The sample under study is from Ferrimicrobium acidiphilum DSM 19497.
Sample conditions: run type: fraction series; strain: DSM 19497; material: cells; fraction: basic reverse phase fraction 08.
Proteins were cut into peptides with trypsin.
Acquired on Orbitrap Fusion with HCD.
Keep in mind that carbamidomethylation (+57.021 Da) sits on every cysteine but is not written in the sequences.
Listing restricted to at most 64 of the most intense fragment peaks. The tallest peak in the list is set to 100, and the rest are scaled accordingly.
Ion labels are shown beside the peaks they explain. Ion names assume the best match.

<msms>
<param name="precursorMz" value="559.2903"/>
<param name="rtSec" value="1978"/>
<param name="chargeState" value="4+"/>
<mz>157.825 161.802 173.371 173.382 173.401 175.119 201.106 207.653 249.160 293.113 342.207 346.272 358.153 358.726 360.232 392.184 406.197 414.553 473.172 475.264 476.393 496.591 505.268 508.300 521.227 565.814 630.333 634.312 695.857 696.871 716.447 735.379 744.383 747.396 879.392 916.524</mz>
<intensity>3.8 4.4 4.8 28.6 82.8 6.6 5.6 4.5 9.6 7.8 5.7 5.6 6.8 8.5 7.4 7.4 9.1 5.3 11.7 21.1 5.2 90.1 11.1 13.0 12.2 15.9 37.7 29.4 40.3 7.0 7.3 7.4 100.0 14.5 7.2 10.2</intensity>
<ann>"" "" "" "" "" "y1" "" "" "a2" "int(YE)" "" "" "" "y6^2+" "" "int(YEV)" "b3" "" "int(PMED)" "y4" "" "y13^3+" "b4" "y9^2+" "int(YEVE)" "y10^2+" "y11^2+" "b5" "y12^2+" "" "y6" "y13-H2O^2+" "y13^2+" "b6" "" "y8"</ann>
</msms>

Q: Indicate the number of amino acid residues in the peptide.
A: The peptide has 19 residues.

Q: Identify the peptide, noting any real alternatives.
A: {"IYEVEIPMEDVAEIKN(+0.98)GKR": "98%"}

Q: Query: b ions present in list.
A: b3, b4, b5 and b6.